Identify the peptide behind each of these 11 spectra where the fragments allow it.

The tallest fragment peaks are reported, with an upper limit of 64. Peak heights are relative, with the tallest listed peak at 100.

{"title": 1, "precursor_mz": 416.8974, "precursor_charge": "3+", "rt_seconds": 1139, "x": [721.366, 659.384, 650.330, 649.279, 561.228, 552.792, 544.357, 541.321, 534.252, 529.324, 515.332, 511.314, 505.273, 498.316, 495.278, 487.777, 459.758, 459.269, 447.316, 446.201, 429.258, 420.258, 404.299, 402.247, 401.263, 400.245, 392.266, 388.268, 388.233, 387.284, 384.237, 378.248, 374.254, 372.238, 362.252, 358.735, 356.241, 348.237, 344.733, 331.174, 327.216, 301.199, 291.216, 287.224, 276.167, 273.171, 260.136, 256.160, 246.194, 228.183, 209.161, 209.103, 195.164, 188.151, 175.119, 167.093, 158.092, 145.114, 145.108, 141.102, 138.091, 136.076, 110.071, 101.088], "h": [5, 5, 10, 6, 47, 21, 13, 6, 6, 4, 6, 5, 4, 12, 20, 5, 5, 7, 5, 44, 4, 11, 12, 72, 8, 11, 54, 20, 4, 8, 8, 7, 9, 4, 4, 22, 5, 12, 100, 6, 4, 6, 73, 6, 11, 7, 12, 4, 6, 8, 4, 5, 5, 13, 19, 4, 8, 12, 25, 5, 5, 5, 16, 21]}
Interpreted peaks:
175.119  y1 +R
447.316  y2 +K[+144.1021]
344.733  y4^2+ +LQ
402.247  y5^2+ +D
459.758  y6^2+ +D
495.278  y7^2+ +A
260.136  b1 +[+144.1021]-D
331.174  b2 +A
446.201  b3 +D
561.228  b4 +D
158.092  y1-NH3
145.108  cleaved tag
Sequences that fit:
#1 [+144.1021]-DADDLQK[+144.1021]R	0.99
From protein: Apolipoprotein E (APOE, P02649) | Order taken from the database: L5-Q6

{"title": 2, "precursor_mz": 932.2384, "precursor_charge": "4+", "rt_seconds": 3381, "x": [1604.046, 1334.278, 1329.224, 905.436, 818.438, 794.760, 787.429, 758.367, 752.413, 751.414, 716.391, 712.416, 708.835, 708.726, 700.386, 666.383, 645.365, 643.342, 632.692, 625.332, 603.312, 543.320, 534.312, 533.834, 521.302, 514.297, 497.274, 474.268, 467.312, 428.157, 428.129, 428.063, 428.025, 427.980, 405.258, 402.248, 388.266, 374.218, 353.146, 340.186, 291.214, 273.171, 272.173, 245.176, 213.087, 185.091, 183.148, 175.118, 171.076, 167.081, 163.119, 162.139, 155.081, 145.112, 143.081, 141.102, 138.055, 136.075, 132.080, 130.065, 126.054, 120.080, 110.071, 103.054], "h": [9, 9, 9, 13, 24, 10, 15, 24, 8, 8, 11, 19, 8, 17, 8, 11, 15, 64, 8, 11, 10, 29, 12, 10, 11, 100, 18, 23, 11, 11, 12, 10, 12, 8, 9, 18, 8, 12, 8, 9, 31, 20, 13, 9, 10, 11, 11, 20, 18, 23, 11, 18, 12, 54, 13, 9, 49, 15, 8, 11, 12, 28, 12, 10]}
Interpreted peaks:
175.118  y1 +R
514.297  y4 +PLE
643.342  y5 +E
758.367  y6 +D
905.436  y7 +F
273.171  b1 +[+144.1021]-Q
374.218  b2 +T
543.320  b8^2+
632.692  b15^3+
708.726  b17^3+ +VE
794.760  b19^3+ +EE
818.438  b20^3+ +A
497.274  y4-NH3
625.332  y5-H2O
534.312  b8-H2O^2+
245.176  a1
340.186  EPL internal
712.416  PSGPTK[+144.1021] internal
120.080  imm(F)
Sequences that fit:
#1 [+144.1021]-QTPSGPTK[+144.1021]PSEGPAK[+144.1021]VEEEAAPSIFDEPLER	0.90
From protein: Leiomodin-1 (LMOD1, P29536) | Order taken from the database: P3-K8, P9-K15, V16-E17, A21-I24, P28-E30

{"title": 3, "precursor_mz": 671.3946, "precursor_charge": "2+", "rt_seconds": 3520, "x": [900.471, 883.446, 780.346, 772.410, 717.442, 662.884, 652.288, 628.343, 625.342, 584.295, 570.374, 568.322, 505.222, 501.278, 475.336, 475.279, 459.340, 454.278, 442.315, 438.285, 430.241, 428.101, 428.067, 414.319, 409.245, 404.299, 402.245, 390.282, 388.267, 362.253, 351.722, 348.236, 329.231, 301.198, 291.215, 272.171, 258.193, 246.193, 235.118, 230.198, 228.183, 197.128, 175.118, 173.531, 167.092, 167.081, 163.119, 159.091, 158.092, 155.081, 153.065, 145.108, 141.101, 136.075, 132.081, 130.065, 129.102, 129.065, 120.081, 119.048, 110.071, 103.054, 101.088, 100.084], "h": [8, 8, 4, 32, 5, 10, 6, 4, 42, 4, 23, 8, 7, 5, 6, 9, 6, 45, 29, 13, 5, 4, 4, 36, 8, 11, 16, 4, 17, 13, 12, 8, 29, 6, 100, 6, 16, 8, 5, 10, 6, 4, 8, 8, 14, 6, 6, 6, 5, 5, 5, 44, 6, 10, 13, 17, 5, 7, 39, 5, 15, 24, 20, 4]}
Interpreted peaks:
291.215  y1 +K[+144.1021]
454.278  y2 +Y
568.322  y3 +N
625.342  y4 +G
772.410  y5 +F
900.471  y6 +Q
258.193  b1 +[+144.1021]-L
329.231  b2 +A
442.315  b3 +I
570.374  b4 +Q
717.442  b5 +F
883.446  y6-NH3
230.198  a1
414.319  a3
662.884  precursor-NH3^2+
120.081  imm(F)
136.075  imm(Y)
145.108  cleaved tag
Sequences that fit:
#1 [+144.1021]-LAIQFGNYK[+144.1021]	0.99
From protein: Biglycan (BGN, P21810) | Order taken from the database: none

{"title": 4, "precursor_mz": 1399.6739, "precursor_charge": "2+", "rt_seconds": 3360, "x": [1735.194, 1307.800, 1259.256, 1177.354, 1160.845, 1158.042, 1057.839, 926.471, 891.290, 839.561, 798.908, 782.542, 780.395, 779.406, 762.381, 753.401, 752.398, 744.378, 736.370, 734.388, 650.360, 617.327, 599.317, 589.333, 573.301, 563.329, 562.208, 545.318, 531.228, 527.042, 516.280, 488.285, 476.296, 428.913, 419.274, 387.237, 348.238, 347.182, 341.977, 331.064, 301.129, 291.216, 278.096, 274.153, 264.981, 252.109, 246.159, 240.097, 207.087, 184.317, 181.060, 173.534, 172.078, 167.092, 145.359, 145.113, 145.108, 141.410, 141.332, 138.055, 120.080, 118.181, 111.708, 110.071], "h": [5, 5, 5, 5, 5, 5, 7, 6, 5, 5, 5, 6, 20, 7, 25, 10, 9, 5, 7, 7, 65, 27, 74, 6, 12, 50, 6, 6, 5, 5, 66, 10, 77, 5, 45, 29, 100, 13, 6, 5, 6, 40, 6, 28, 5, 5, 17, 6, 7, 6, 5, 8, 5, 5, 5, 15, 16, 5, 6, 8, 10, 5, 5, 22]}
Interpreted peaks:
291.216  y1 +K[+144.1021]
348.238  y2 +G
419.274  y3 +A
476.296  y4 +G
563.329  y5 +S
650.360  y6 +S
779.406  y7 +E
926.471  y8 +F
274.153  b1 +[+144.1021]-E
387.237  b2 +I
516.280  b3 +E
617.327  b4 +T
780.395  b5 +Y
545.318  y5-H2O
599.317  b4-H2O
762.381  b5-H2O
246.159  a1
488.285  a3
589.333  a4
752.398  a5
252.109  HN internal
301.129  YH internal
110.071  imm(H)
120.080  imm(F)
145.108  cleaved tag
Sequences that fit:
#1 [+144.1021]-EIETYHNLLEGGQEDFESSGAGK[+144.1021]	0.99
From protein: Keratin, type I cytoskeletal 9 (KRT9, P35527) | Order taken from the database: H6-D15

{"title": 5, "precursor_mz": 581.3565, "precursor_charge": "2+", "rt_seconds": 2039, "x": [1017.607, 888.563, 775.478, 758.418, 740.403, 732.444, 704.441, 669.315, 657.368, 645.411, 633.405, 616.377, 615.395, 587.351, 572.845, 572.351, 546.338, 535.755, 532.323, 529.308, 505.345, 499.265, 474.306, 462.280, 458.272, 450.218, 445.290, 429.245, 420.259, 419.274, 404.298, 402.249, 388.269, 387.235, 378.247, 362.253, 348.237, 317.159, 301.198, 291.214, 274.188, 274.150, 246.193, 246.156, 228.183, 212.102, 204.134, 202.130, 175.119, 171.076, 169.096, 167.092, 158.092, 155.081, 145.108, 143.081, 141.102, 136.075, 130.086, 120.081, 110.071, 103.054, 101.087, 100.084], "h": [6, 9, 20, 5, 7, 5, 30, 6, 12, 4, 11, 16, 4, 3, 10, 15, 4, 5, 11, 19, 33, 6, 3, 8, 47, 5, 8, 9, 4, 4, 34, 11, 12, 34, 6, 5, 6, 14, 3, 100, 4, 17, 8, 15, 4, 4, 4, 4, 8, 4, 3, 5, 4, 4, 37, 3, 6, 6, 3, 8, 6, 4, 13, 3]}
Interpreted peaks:
291.214  y1 +K[+144.1021]
404.298  y2 +I
505.345  y3 +T
633.405  y4 +Q
704.441  y5 +A
775.478  y6 +A
888.563  y7 +L
274.150  b1 +[+144.1021]-E
387.235  b2 +L
458.272  b3 +A
529.308  b4 +A
657.368  b5 +Q
758.418  b6 +T
274.188  y1-NH3
615.395  y4-H2O
616.377  y4-NH3
740.403  b6-H2O
246.156  a1
572.351  precursor-H2O^2+
572.845  precursor-NH3^2+
143.081  AA internal
145.108  cleaved tag
Sequences that fit:
#1 [+144.1021]-ELAAQTIK[+144.1021]	0.99
From protein: Inter-alpha-trypsin inhibitor heavy chain H1 (ITIH1, P19827) | Order taken from the database: none

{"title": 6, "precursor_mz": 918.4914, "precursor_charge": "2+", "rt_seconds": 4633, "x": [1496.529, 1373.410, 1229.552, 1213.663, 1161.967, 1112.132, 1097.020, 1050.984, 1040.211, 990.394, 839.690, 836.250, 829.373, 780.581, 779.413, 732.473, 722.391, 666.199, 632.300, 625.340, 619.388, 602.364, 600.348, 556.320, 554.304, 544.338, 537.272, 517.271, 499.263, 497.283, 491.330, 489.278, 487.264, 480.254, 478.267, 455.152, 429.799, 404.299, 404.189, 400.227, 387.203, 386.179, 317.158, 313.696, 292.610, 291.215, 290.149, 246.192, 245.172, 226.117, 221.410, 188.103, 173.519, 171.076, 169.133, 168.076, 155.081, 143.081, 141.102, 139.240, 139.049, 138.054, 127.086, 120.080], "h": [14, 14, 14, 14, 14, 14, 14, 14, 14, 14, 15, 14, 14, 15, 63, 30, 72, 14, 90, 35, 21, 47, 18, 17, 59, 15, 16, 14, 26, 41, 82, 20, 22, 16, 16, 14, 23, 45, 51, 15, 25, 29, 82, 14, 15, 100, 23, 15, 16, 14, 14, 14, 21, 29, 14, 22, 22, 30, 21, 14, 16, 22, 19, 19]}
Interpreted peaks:
291.215  y1 +K[+144.1021]
404.299  y2 +I
491.330  y3 +S
619.388  y4 +Q
732.473  y5 +I
317.158  b2 +[+144.1021]-GD
404.189  b3 +S
517.271  b4 +I
632.300  b5 +D
602.364  y4-NH3
386.179  b3-H2O
499.263  b4-H2O
489.278  a4
Sequences that fit:
#1 [+144.1021]-GDSIDQC[+57.0215]ALIQSIK[+144.1021]	0.99
From protein: Collagen alpha-3(VI) chain (COL6A3, P12111) | Order taken from the database: G1-D2, Q6-L9

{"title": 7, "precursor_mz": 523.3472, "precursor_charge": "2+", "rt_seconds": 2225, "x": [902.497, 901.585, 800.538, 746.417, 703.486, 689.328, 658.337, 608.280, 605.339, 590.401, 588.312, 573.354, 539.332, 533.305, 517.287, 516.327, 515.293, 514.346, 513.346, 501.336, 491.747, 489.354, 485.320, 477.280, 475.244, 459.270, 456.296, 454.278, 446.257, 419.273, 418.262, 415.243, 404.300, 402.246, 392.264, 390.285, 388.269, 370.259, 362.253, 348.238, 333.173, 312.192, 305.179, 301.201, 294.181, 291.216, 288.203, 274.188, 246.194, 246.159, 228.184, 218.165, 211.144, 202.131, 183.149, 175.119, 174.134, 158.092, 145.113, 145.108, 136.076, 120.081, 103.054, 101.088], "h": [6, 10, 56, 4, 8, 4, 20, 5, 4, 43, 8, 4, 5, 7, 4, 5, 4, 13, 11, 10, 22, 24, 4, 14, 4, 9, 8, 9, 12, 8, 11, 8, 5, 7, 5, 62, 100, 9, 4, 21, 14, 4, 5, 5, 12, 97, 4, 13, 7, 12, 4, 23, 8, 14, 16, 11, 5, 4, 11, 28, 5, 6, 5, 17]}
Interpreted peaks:
291.216  y1 +K[+144.1021]
390.285  y2 +V
489.354  y3 +V
590.401  y4 +T
703.486  y5 +I
800.538  y6 +P
246.159  b1 +[+144.1021]-T
456.296  b3 +PI
274.188  y1-NH3
392.264  y6-NH3^2+
539.332  b4-H2O
218.165  a1
514.346  precursor-H2O^2+
183.149  PI-CO internal
211.144  PI internal
294.181  PIT-H2O internal
312.192  PIT internal
Sequences that fit:
#1 [+144.1021]-TPITVVK[+144.1021]	0.99
Order taken from the database: none

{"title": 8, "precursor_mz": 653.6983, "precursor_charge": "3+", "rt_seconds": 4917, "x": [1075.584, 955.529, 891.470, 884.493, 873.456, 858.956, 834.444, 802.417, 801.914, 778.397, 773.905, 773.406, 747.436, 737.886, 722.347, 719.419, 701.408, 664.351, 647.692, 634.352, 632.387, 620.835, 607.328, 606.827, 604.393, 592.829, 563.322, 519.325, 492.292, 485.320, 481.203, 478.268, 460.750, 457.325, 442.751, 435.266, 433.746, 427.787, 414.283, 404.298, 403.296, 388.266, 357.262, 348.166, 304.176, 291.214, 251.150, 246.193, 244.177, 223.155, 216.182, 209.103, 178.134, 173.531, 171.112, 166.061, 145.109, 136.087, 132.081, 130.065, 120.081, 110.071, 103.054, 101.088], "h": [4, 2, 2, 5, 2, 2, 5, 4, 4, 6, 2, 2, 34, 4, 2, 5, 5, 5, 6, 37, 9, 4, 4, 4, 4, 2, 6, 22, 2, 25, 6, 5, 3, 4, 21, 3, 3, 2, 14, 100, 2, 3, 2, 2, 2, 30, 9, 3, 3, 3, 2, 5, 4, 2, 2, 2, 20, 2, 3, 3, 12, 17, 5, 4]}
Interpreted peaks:
291.214  y1 +K[+144.1021]
664.351  y4 +C[+57.0215]VN
778.397  y5 +N
891.470  y6 +L
1075.584  y8 +AI
884.493  b6
442.751  b6^2+
955.529  b7 +A
478.268  b7^2+
433.746  b6-H2O^2+
647.692  precursor-H2O^3+
145.109  cleaved tag
Sequences that fit:
#1 [+144.1021]-LMNRPQAILNC[+57.0215]VNK[+144.1021]	0.75
#2 other	0.25

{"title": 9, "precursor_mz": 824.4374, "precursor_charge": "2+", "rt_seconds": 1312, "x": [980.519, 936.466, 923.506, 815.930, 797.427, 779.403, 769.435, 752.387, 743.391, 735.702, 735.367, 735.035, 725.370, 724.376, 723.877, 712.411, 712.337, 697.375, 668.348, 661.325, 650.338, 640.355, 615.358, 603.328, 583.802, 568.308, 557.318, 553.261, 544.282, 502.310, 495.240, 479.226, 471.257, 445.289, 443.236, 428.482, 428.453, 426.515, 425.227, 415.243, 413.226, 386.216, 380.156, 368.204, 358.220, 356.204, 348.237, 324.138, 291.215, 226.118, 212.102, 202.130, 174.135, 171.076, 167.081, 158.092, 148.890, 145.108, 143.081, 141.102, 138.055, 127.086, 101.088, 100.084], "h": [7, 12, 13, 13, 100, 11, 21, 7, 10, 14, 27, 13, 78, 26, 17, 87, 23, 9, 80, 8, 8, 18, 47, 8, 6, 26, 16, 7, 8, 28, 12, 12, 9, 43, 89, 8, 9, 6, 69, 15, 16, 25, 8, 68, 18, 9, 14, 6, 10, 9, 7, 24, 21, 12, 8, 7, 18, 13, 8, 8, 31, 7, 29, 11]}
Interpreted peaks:
668.348  y6
725.370  y7 +G
723.877  y14^2+
202.130  b1 +[+144.1021]-G
386.216  b3 +SP
923.506  b8
583.802  b11^2+ +GAD
158.092  y1-NH3
650.338  y6-H2O
368.204  b3-H2O
174.135  a1
358.220  a3
815.930  precursor-NH3^2+
145.108  cleaved tag
724.376  y14^2+ M+1
Sequences that fit:
#1 [+144.1021]-GSPSSHLLGADHGLR	0.90
From protein: Pre-mRNA-processing factor 40 homolog B (PRPF40B, Q6NWY9) | Order taken from the database: S2-P3, S4-L8, A10-D11, H12-R15

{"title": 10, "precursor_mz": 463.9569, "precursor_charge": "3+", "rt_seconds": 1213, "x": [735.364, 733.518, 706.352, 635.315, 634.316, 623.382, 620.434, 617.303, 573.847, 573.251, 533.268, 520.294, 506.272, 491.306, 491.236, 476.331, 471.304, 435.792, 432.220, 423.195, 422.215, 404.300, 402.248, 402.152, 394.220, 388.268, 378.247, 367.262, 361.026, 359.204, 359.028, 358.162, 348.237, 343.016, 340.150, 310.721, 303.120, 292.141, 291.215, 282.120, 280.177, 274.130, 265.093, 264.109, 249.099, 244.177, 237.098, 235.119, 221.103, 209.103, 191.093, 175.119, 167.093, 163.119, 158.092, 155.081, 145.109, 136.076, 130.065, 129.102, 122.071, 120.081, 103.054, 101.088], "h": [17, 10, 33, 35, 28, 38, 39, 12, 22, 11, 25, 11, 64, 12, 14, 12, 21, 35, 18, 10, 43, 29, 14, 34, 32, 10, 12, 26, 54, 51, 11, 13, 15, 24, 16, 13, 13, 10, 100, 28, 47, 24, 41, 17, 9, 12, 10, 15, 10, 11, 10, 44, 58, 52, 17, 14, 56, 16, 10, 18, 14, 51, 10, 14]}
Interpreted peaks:
291.215  y1 +K[+144.1021]
620.434  y3 +GK[+144.1021]
310.721  y3^2+
733.518  y4 +I
367.262  y4^2+
435.792  y5^2+ +H
573.847  y7^2+ +FE
244.177  b1 +[+144.1021]-V
520.294  b3 +FE
491.306  y6-H2O^2+
120.081  imm(F)
145.109  cleaved tag
Sequences that fit:
#1 [+144.1021]-VFEHIGK[+144.1021]K[+144.1021]	0.98
From protein: Catalase (CAT, P04040) | Order taken from the database: F2-E3, G6-K7

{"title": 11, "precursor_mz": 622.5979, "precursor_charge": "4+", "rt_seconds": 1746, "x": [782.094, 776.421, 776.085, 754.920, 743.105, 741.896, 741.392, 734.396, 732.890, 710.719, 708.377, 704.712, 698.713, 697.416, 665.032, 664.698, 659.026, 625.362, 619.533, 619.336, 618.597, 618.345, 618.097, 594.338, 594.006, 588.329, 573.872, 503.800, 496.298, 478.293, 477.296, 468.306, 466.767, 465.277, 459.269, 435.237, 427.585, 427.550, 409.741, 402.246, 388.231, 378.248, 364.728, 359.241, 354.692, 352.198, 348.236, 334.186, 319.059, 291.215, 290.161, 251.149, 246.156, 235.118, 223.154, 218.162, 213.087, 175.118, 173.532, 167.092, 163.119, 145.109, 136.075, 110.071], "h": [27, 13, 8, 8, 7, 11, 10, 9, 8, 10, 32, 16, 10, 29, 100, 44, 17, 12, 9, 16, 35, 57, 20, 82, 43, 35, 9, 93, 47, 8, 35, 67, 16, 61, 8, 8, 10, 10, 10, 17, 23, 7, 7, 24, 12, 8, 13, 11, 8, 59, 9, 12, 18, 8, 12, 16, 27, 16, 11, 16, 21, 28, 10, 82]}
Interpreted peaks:
291.215  y1 +K[+144.1021]
477.296  y2 +W
734.396  y4 +EQ
503.800  y5^2+ +K[+144.1021]
697.416  y7^2+ +K[+144.1021]D
465.277  y7^3+
754.920  y8^2+ +D
594.006  y11^3+ +LGT
664.698  y13^3+ +PD
246.156  b1 +[+144.1021]-T
359.241  b2 +L
496.298  b3 +H
708.377  b5 +PD
354.692  b5^2+
741.392  b11^2+
588.329  y3-NH3
478.293  b3-H2O
732.890  b11-NH3^2+
218.162  a1
468.306  a3
618.097  precursor-H2O^4+
618.345  precursor-NH3^4+
213.087  PD internal
223.154  LH-CO internal
235.118  HP internal
251.149  LH internal
388.231  DK[+144.1021] internal
402.246  K[+144.1021]E internal
110.071  imm(H)
145.109  cleaved tag
594.338  y11^3+ M+1
618.597  precursor-NH3^4+ M+1
665.032  y13^3+ M+1
741.896  b11^2+ M+1
Sequences that fit:
#1 [+144.1021]-TLHPDLGTDK[+144.1021]DK[+144.1021]EQWK[+144.1021]	0.99
From protein: L-lactate dehydrogenase A chain (LDHA, P00338) | Order taken from the database: P4-D5, L6-T8, K10-D11, E13-Q14

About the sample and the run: Organism(s): Homo sapiens. Conditions of this sample: material: brain vessel tissue; groups in itraq mix: control and three intracranial aneurysm subgroups (pooled). Protein cleavage by trypsin. Recorded with HCD fragmentation (instrument: LTQ Orbitrap).